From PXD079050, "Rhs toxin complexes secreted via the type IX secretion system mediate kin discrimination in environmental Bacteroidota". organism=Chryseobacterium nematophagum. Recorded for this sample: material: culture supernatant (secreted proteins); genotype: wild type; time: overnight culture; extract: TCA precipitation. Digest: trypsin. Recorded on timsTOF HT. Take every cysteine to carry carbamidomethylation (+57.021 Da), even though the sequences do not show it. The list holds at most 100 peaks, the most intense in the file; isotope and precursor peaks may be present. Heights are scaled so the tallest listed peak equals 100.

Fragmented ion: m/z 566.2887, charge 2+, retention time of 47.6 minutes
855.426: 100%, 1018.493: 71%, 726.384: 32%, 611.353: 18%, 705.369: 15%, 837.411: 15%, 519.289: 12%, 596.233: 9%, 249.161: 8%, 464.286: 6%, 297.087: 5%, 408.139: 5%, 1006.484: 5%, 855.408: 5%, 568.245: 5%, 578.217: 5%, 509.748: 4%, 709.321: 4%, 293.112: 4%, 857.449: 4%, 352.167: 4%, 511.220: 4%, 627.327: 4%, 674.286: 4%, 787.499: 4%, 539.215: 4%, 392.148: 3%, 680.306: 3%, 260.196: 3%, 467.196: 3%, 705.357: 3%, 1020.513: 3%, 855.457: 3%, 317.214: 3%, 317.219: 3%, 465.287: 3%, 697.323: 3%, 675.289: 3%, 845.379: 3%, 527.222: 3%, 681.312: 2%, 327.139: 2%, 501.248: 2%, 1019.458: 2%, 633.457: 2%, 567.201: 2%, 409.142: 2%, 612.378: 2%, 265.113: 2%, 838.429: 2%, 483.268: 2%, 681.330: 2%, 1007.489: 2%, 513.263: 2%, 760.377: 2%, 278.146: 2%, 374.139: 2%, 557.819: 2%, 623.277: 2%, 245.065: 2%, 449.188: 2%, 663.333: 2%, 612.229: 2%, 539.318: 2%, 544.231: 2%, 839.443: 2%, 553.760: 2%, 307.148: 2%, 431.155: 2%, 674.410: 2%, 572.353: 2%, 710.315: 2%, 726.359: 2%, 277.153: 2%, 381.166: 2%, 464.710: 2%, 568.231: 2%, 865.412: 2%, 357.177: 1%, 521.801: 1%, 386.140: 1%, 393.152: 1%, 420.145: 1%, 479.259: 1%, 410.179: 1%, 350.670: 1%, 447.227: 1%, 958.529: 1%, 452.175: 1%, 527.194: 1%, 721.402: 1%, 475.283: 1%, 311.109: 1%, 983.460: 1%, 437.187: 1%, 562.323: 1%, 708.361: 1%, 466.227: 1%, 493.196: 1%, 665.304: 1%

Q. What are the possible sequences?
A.
* IYEDFFGIK - high

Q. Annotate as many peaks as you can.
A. a2 249.16 | y2 260.20 | b2 277.15 | internal YE 293.11 | y3 317.22 | internal FFG 352.17 | internal EDF 392.15 | internal EDF iso1 393.15 | internal YED 408.14 | internal YED iso1 409.14 | y4 464.29 | y4 iso1 465.29 | internal DFFG 467.20 | y8^2 509.75 | internal EDFF 539.22 | y5 611.35 | y6-H2O 708.36 | y6 726.38 | y7-H2O 837.41 | y7 855.43 | y8 1018.49

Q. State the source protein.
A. 3-phosphoshikimate 1-carboxyvinyltransferase (D1631_18045, A0A3M7TN36), residues 251 to 259; number of other genes with the same peptide: 1.

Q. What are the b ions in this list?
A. b2.

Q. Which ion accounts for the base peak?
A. The ion at m/z 855.426 is y7, corresponding to the last 7 residues (EDFFGIK), charge 1+.